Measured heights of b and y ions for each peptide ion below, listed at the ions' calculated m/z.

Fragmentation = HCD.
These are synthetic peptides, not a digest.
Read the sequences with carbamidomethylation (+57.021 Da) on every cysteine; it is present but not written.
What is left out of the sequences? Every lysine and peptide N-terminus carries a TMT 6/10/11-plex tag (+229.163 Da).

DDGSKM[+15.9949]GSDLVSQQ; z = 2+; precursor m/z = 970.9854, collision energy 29
m/z=147.076 | relInt=21 | annotation=y1; m/z=275.135 | relInt=7 | annotation=y2; m/z=345.197 | relInt=23 | annotation=b1; m/z=362.167 | relInt=11 | annotation=y3; m/z=460.224 | relInt=57 | annotation=b2; m/z=461.235 | relInt=9 | annotation=y4
m/z=517.246 | relInt=3 | annotation=b3; m/z=574.320 | relInt=3 | annotation=y5; m/z=583.300 | relInt=2 | annotation=b7^2; m/z=604.278 | relInt=2 | annotation=b4; m/z=626.816 | relInt=3 | annotation=b8^2; m/z=684.329 | relInt=100 | annotation=b9^2
m/z=740.871 | relInt=61 | annotation=b10^2; m/z=741.377 | relInt=21 | annotation=y12^2; m/z=790.406 | relInt=75 | annotation=b11^2; m/z=833.922 | relInt=22 | annotation=b12^2; m/z=897.951 | relInt=40 | annotation=b13^2; m/z=961.535 | relInt=10 | annotation=b5
m/z=1108.571 | relInt=2 | annotation=b6; m/z=1252.624 | relInt=2 | annotation=b8; m/z=1367.651 | relInt=6 | annotation=b9; m/z=1480.735 | relInt=5 | annotation=b10; m/z=1481.747 | relInt=9 | annotation=y12; m/z=1579.804 | relInt=5 | annotation=b11

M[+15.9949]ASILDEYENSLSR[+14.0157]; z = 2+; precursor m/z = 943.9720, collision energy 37
m/z=189.135 | relInt=74 | annotation=y1; m/z=276.167 | relInt=9 | annotation=y2; m/z=377.206 | relInt=34 | annotation=b1; m/z=389.251 | relInt=7 | annotation=y3; m/z=448.243 | relInt=10 | annotation=b2; m/z=476.283 | relInt=14 | annotation=y4
m/z=535.275 | relInt=23 | annotation=b3; m/z=590.326 | relInt=46 | annotation=y5; m/z=648.359 | relInt=21 | annotation=b4; m/z=719.368 | relInt=11 | annotation=y6; m/z=761.443 | relInt=9 | annotation=b5; m/z=876.470 | relInt=24 | annotation=b6
m/z=882.432 | relInt=33 | annotation=y7; m/z=1005.512 | relInt=18 | annotation=b7; m/z=1011.474 | relInt=100 | annotation=y8; m/z=1126.501 | relInt=42 | annotation=y9; m/z=1168.576 | relInt=7 | annotation=b8; m/z=1239.585 | relInt=52 | annotation=y10
m/z=1297.618 | relInt=5 | annotation=b9; m/z=1352.669 | relInt=29 | annotation=y11; m/z=1439.701 | relInt=41 | annotation=y12; m/z=1510.738 | relInt=45 | annotation=y13

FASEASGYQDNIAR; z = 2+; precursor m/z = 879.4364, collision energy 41
m/z=175.119 | relInt=81 | annotation=y1; m/z=246.156 | relInt=17 | annotation=y2; m/z=359.240 | relInt=10 | annotation=y3; m/z=377.239 | relInt=66 | annotation=b1; m/z=448.276 | relInt=38 | annotation=b2; m/z=473.283 | relInt=100 | annotation=y4
m/z=535.308 | relInt=27 | annotation=b3; m/z=588.310 | relInt=7 | annotation=y5; m/z=664.350 | relInt=51 | annotation=b4; m/z=716.369 | relInt=4 | annotation=y6; m/z=735.387 | relInt=29 | annotation=b5; m/z=822.419 | relInt=21 | annotation=b6
m/z=879.432 | relInt=48 | annotation=y7; m/z=936.453 | relInt=7 | annotation=y8; m/z=1023.485 | relInt=7 | annotation=y9; m/z=1042.504 | relInt=10 | annotation=b8; m/z=1094.522 | relInt=13 | annotation=y10; m/z=1170.563 | relInt=3 | annotation=b9
m/z=1223.565 | relInt=3 | annotation=y11; m/z=1285.590 | relInt=6 | annotation=b10; m/z=1310.597 | relInt=6 | annotation=y12; m/z=1381.634 | relInt=9 | annotation=y13; m/z=1399.633 | relInt=3 | annotation=b11; m/z=1583.754 | relInt=3 | annotation=b13

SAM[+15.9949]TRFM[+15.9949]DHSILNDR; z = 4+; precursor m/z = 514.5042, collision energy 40
m/z=175.119 | relInt=71 | annotation=y1; m/z=290.146 | relInt=7 | annotation=y2; m/z=317.202 | relInt=8 | annotation=b1; m/z=388.239 | relInt=17 | annotation=b2; m/z=396.715 | relInt=5 | annotation=b5^2; m/z=404.189 | relInt=33 | annotation=y3
m/z=427.728 | relInt=3 | annotation=y7^2; m/z=446.876 | relInt=3 | annotation=b9^3; m/z=470.250 | relInt=3 | annotation=b6^2; m/z=475.887 | relInt=2 | annotation=b10^3; m/z=517.273 | relInt=100 | annotation=y4; m/z=535.275 | relInt=4 | annotation=b3
m/z=543.767 | relInt=4 | annotation=b7^2; m/z=601.281 | relInt=15 | annotation=b8^2; m/z=630.357 | relInt=47 | annotation=y5; m/z=636.322 | relInt=3 | annotation=b4; m/z=669.810 | relInt=3 | annotation=b9^2; m/z=713.326 | relInt=1 | annotation=b10^2
m/z=717.389 | relInt=53 | annotation=y6; m/z=854.448 | relInt=4 | annotation=y7

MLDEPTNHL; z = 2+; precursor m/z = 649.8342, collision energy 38
m/z=132.102 | relInt=1 | annotation=y1; m/z=269.161 | relInt=55 | annotation=y2; m/z=361.211 | relInt=27 | annotation=b1; m/z=383.204 | relInt=10 | annotation=y3; m/z=474.295 | relInt=19 | annotation=b2; m/z=484.251 | relInt=3 | annotation=y4
m/z=581.304 | relInt=11 | annotation=y5; m/z=589.322 | relInt=100 | annotation=b3; m/z=718.364 | relInt=91 | annotation=b4; m/z=815.417 | relInt=8 | annotation=b5; m/z=916.465 | relInt=17 | annotation=b6; m/z=1030.508 | relInt=35 | annotation=b7

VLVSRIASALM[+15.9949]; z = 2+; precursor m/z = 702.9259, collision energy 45
m/z=166.053 | relInt=40 | annotation=y1; m/z=279.137 | relInt=12 | annotation=y2; m/z=329.239 | relInt=86 | annotation=b1; m/z=392.766 | relInt=41 | annotation=b5^2; m/z=442.323 | relInt=84 | annotation=b2; m/z=449.308 | relInt=6 | annotation=b6^2
m/z=484.826 | relInt=11 | annotation=b7^2; m/z=528.342 | relInt=30 | annotation=b8^2; m/z=541.391 | relInt=100 | annotation=b3; m/z=563.861 | relInt=22 | annotation=b9^2; m/z=620.403 | relInt=8 | annotation=b10^2; m/z=628.423 | relInt=32 | annotation=b4
m/z=784.524 | relInt=6 | annotation=b5; m/z=1055.677 | relInt=22 | annotation=b8; m/z=1126.715 | relInt=5 | annotation=b9

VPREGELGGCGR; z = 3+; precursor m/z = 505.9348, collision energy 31
m/z=175.119 | relInt=50 | annotation=y1; m/z=449.253 | relInt=50 | annotation=b6^2; m/z=594.283 | relInt=100 | annotation=y11^2; m/z=619.298 | relInt=50 | annotation=y6; m/z=642.832 | relInt=50 | annotation=b10^2; m/z=671.343 | relInt=50 | annotation=b11^2